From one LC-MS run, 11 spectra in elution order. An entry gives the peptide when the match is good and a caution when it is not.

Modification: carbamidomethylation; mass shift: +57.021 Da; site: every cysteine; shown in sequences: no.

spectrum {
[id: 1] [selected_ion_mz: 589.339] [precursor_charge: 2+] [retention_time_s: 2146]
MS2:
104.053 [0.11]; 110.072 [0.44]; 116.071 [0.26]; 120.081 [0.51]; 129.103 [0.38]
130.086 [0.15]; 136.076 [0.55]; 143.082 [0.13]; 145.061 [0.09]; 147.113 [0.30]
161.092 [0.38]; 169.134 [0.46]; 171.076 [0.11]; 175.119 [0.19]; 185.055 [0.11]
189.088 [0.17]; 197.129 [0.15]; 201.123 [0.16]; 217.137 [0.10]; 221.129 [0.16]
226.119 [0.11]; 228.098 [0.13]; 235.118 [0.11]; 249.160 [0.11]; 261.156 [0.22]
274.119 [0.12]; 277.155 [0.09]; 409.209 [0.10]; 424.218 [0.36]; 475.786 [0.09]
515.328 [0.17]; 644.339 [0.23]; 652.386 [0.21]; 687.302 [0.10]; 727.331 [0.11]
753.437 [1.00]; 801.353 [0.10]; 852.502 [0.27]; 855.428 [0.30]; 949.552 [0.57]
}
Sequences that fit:
1. IDPVTHNLIR, high
Bonds covered: 6 of 9
Neutral mass: 1176.663 Da
Residues whose order the peaks leave open: I1-D2, N7-I9
Peaks accounted for:
ion	m/z
H immonium	110.07
y1	175.12
a2	201.12
y4	515.33
y5	652.39
y6	753.44
y7	852.50
y8	949.55

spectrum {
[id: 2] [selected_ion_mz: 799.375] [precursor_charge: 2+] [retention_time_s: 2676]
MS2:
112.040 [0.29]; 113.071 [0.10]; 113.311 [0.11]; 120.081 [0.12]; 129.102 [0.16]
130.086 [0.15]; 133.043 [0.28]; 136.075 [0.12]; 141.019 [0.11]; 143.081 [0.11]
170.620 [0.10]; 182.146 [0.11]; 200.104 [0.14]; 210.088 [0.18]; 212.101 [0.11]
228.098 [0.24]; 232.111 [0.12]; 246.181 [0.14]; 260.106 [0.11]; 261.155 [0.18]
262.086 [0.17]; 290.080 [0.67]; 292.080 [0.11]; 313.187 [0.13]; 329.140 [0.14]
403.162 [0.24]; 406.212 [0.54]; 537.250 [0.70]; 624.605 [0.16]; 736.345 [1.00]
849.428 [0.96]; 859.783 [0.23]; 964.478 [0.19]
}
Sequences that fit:
1. ASSTCEIIAQMCVK, fairly high
Bonds covered: 5 of 13
Neutral mass: 1596.735 Da
Residues whose order the peaks leave open: A1-I7, A9-Q10, V13-K14
Peaks accounted for:
ion	m/z
y1-H2O	129.10
y1-NH3	130.09
C(cam) immonium	133.04
int. AQ	200.10
b3-H2O	228.10
int. QM-CO	232.11
y2	246.18
int. QM	260.11
int. TC	262.09
int. CE	290.08
int. IAQ	313.19
int. CEI	403.16
y3	406.21
y4	537.25
y6	736.35
y7	849.43

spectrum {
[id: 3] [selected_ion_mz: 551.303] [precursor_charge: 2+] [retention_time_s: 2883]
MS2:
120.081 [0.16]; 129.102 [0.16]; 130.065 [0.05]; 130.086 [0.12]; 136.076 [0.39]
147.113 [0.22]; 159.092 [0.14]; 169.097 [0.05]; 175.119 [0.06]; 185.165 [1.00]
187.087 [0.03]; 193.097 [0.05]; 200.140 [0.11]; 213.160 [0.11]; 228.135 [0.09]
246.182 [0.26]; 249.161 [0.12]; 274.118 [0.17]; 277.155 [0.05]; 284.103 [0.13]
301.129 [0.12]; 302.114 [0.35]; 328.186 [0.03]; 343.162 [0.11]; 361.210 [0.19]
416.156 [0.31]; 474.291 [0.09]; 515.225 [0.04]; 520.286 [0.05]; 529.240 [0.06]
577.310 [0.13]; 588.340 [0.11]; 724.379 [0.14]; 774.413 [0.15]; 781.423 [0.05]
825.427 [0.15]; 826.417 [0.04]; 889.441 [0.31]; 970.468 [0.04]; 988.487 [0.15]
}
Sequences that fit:
1. LVDWNIDVK, high
Bonds covered: 7 of 8
Neutral mass: 1100.591 Da
Residues whose order the peaks leave open: L1-V2
Peaks accounted for:
ion	m/z
y1-H2O	129.10
y1-NH3	130.09
y1	147.11
W immonium	159.09
a2	185.17
int. NI-CO	200.14
b2	213.16
int. NI	228.14
y2	246.18
int. DW-CO	274.12
int. WN	301.13
int. DW	302.11
b3	328.19
int. NID	343.16
y3	361.21
int. DWN	416.16
y4	474.29
int. VDWN	515.23
int. DWNI	529.24
y5	588.34
y6	774.41
y7	889.44
Likely co-fragmented peptide: IYTFGPTFR/2 at m/z 551.29, with y1 175.12, b2 277.16, y4 520.29, y5 577.31, y6 724.38, y7 825.43, y8 988.49

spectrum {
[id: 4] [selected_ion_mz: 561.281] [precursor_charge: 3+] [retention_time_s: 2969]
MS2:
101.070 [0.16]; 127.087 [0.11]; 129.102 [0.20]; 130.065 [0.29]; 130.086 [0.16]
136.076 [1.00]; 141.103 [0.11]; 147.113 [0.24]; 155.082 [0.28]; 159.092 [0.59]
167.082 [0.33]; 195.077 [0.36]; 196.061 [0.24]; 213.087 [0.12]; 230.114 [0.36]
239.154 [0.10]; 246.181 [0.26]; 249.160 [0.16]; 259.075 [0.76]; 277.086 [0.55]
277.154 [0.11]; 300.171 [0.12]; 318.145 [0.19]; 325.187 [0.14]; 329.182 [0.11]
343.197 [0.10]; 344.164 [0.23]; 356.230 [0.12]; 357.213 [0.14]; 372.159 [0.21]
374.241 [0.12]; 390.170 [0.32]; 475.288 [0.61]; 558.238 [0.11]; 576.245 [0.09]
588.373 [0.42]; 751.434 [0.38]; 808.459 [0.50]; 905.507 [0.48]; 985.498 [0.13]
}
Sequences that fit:
1. EM[Oxidation]IWSNPGYITQVK, high
Bonds covered: 11 of 13
Neutral mass: 1680.821 Da
Residues whose order the peaks leave open: E1-M2, S5-N6
Peaks accounted for:
ion	m/z
Q immonium	101.07
int. PG-CO	127.09
y1-H2O	129.10
y1-NH3	130.09
Y immonium	136.08
y1	147.11
int. PG	155.08
W immonium	159.09
b2-CH4SO	213.09
int. TQ	230.11
y2	246.18
int. YI-CO	249.16
b2-H2O	259.08
b2	277.09
int. YI	277.15
int. IW	300.17
int. PGY	318.15
int. ITQ-H2O	325.19
int. TQV	329.18
int. ITQ	343.20
y3-H2O	356.23
y3-NH3	357.21
b3-H2O	372.16
y3	374.24
b3	390.17
y4	475.29
b4-H2O	558.24
b4	576.25
y5	588.37
y6	751.43
y7	808.46
y8	905.51

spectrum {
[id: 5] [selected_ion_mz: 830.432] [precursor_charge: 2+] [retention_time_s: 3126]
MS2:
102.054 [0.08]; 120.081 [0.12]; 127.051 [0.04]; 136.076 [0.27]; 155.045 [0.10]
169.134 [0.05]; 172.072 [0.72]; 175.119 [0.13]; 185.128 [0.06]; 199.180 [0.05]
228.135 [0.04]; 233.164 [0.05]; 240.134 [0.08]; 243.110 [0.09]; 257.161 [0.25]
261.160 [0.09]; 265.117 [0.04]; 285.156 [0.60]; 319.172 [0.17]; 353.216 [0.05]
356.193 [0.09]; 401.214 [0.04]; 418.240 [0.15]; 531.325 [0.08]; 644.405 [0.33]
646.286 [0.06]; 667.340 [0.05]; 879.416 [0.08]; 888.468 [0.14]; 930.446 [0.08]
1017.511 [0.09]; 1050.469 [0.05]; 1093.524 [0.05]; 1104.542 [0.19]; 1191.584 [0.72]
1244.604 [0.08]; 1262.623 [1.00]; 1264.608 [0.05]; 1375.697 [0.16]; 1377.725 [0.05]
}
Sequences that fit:
1. GNIIASSEEDLIVGSR, high
Bonds covered: 12 of 15
Neutral mass: 1658.849 Da
Residues whose order the peaks leave open: G1-N2, E9-D10, G14-S15
Peaks accounted for:
ion	m/z
E immonium	102.05
b2-NH3	155.05
b2	172.07
y1	175.12
int. IA	185.13
int. NI	228.14
a3	257.16
b3	285.16
y3	319.17
y4-NH3	401.21
y4	418.24
y5	531.33
y6	644.41
y8	888.47
y9	1017.51
y10	1104.54
y11	1191.58
y12-H2O	1244.60
y12	1262.62
y13	1375.70

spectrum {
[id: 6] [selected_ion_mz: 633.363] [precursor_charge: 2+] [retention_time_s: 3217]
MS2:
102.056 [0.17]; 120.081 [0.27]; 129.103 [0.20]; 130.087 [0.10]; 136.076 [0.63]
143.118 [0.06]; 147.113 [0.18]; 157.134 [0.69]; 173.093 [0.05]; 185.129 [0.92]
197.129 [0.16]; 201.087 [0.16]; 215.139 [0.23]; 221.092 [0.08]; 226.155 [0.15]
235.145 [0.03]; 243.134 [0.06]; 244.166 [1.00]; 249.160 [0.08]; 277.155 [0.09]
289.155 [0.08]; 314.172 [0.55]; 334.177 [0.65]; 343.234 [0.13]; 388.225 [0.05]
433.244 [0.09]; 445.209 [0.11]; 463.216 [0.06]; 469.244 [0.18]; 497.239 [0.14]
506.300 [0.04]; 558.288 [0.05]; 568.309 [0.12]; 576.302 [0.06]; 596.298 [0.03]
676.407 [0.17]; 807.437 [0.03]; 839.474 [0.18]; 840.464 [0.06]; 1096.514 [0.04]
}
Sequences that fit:
1. LAEIYGLYVPK, high
Bonds covered: 8 of 10
Neutral mass: 1264.711 Da
Residues whose order the peaks leave open: L1-A2, G6-L7
Peaks accounted for:
ion	m/z
E immonium	102.06
y1-H2O	129.10
y1-NH3	130.09
Y immonium	136.08
y1	147.11
a2	157.13
int. AE-CO	173.09
b2	185.13
int. VP	197.13
int. AE	201.09
int. EI-CO	215.14
int. YG	221.09
y2-H2O	226.16
int. EI	243.13
y2	244.17
int. IY-CO	249.16
int. IY	277.16
b3	314.17
int. IYG	334.18
y3	343.23
int. GLYV	433.24
int. EIYG	463.22
int. YGLY	497.24
y4	506.30
y10-NH3++	568.31
y6	676.41
y7	839.47

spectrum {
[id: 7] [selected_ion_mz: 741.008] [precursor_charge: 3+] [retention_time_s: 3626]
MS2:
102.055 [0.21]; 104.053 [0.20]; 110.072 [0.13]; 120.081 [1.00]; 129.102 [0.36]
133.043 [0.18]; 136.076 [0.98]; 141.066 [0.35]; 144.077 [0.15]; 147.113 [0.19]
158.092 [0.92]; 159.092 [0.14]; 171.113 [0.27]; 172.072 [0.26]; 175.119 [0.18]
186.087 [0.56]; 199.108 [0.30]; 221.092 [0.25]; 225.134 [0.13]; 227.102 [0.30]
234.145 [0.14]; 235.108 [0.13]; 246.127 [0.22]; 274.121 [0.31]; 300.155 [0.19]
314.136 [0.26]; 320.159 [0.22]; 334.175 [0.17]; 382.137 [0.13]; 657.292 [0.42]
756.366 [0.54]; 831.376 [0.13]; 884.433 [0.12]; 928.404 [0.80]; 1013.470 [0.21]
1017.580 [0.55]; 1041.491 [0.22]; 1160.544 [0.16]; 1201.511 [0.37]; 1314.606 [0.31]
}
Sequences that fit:
1. NGDGMLGYVLCIGDVGHNDSK, fairly high
Bonds covered: 9 of 20
Neutral mass: 2220.002 Da
Residues whose order the peaks leave open: N1-G2, D3-V9, G13-D14, G16-D19
Peaks accounted for:
ion	m/z
M immonium	104.05
H immonium	110.07
y1-H2O	129.10
C(cam) immonium	133.04
Y immonium	136.08
a2	144.08
y1	147.11
b2	172.07
y2	234.15
int. GYV	320.16
int. LGY	334.18
y6	657.29
y7	756.37
y9	928.40
y10	1041.49
y11	1201.51
y12	1314.61

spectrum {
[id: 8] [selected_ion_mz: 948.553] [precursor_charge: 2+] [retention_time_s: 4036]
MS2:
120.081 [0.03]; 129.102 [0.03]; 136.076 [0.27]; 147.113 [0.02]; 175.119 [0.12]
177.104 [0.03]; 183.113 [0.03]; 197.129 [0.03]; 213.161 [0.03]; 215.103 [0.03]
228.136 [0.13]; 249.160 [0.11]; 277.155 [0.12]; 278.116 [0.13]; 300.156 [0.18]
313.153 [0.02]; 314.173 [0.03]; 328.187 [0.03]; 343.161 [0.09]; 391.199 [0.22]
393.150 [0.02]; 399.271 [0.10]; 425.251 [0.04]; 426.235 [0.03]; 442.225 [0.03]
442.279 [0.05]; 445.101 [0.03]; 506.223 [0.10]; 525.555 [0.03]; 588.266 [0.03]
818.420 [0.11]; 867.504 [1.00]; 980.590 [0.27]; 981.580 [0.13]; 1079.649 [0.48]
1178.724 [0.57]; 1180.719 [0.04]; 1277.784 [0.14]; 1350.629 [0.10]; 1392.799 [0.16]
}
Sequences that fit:
1. IYNLDVVVIPTNLPVAR, high
Bonds covered: 10 of 16
Neutral mass: 1895.091 Da
Residues whose order the peaks leave open: I1-Y2, P10-L13, P14-A16
Peaks accounted for:
ion	m/z
Y immonium	136.08
y1	175.12
int. PV	197.13
int. VI	213.16
int. DV	215.10
int. NL	228.14
a2	249.16
b2	277.16
int. YN	278.12
int. PTN	313.15
int. DVV	314.17
int. LDV	328.19
int. NLD	343.16
b3	391.20
y4-NH3	425.25
int. IPTN	426.24
y4	442.28
int. YNLD	506.22
y8	867.50
y9	980.59
y10	1079.65
y11	1178.72
y12	1277.78
y13	1392.80

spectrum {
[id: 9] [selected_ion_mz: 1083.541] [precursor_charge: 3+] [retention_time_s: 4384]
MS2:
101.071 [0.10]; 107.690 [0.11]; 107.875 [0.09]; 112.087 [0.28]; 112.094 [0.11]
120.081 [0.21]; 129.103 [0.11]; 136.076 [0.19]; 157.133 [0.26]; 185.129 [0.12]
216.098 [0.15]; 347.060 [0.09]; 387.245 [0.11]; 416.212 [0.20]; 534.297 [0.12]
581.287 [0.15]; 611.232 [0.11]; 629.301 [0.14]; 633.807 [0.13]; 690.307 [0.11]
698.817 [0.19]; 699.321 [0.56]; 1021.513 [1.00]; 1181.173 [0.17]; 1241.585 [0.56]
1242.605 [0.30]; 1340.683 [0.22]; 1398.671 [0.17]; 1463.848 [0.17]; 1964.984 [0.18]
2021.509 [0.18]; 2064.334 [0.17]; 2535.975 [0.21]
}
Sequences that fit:
1. ALDSEVKDYFNNILASQVGYPITESEFAK, low
Neutral mass: 3247.601 Da
Peaks accounted for:
ion	m/z
Q immonium	101.07
F immonium	120.08
y1-H2O	129.10
Y immonium	136.08
a2	157.13
b2	185.13
int. SQ	216.10
y5	581.29
b12-NH3++	690.31
b12++	698.82
y9	1021.51
y11	1241.59
y12	1340.68

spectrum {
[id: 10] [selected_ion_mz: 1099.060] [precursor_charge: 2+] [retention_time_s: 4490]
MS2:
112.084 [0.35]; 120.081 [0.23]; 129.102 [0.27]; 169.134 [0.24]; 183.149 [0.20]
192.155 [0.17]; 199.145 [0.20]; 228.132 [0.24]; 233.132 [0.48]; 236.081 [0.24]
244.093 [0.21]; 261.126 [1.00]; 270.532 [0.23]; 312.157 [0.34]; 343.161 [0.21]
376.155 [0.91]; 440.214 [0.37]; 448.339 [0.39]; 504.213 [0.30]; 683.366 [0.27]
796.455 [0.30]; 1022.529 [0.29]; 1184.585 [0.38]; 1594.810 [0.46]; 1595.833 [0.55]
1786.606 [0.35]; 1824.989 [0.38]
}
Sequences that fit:
1. M[Oxidation]LDAGVPISIGTDDILFFEK, fairly high
Bonds covered: 7 of 19
Neutral mass: 2196.105 Da
Residues whose order the peaks leave open: M1-L2, A4-G5, P7-I10, G11-D14, L16-K20
Peaks accounted for:
ion	m/z
F immonium	120.08
y1-H2O	129.10
int. AGV	228.13
a2	233.13
int. DAG	244.09
b2	261.13
b3-CH4SO	312.16
int. DAGV	343.16
b3	376.16
b5-CH4SO	440.21
b5	504.21
y5	683.37
y6	796.46
y10	1184.59
y14	1594.81

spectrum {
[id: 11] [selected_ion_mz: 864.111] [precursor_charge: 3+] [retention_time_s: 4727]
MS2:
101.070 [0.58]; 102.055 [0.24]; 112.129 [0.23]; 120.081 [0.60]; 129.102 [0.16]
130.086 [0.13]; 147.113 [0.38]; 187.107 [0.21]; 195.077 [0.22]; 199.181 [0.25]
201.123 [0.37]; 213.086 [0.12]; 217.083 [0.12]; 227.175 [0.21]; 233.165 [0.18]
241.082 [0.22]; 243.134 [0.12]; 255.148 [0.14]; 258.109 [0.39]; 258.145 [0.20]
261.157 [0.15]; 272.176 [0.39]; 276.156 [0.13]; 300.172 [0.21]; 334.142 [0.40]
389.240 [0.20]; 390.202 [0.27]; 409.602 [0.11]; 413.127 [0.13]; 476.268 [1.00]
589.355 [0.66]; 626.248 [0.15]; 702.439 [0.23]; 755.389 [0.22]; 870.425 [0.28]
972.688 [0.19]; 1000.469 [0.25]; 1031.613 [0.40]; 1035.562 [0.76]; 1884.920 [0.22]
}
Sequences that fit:
1. ILQEDGVDVQETDLGEFIISLEK, fairly high
Bonds covered: 10 of 22
Neutral mass: 2589.311 Da
Residues whose order the peaks leave open: Q3-V7, V9-L14, G15-F17
Peaks accounted for:
ion	m/z
Q immonium	101.07
E immonium	102.06
F immonium	120.08
y1-H2O	129.10
y1-NH3	130.09
y1	147.11
a2	199.18
int. IS	201.12
int. TD	217.08
b2	227.18
int. FI-CO	233.17
int. LE	243.13
int. QE	258.11
y2-H2O	258.15
int. FI	261.16
y2	276.16
int. GEF	334.14
y3	389.24
int. EFI	390.20
y4	476.27
y5	589.36
y6	702.44
b7	755.39
b8	870.43
y9	1035.56

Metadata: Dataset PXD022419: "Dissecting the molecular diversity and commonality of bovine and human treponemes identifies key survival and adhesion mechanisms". Sample details: organism: Treponema pedis; material: cell pellet. Digest: trypsin. Data acquired on Q Exactive.